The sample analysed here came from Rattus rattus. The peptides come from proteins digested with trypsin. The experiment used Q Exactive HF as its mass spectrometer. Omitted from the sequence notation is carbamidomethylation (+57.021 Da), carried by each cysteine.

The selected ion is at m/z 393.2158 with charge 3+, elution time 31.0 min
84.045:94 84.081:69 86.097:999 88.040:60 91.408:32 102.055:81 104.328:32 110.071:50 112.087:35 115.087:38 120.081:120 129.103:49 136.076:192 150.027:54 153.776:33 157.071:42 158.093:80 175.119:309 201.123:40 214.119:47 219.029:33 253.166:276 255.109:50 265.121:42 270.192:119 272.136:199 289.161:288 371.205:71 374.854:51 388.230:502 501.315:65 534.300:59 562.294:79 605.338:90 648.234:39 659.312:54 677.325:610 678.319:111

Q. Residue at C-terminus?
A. R (arginine).

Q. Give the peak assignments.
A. {"y1": 175.12, "y2": 289.16, "y3": 388.23, "y4": 501.32, "b2": 270.19, "b4": 562.29, "b5": 677.33, "y1-NH3": 158.09, "y2-NH3": 272.14, "y3-NH3": 371.21, "b2-NH3": 253.17, "b5-H2O": 659.31, "a4": 534.30, "int(VN)": 214.12, "immonium E-H2O": 84.05, "immonium L/I": 86.10, "immonium D": 88.04, "immonium E": 102.06, "immonium R-NH3": 112.09, "immonium Y": 136.08}

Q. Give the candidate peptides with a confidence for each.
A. LRYEDIVNR (prob. 0.99)

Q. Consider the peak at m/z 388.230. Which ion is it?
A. The signal at m/z 388.230 is annotated y3: the last 3 residues (VNR), charge 1+.

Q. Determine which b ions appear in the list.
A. b2, b4 and b5.

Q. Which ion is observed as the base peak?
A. That's immonium L/I at m/z 86.097, in other words the immonium ion of leucine or isoleucine.

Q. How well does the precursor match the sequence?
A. Expected m/z 393.2157; deviation +0.4 ppm.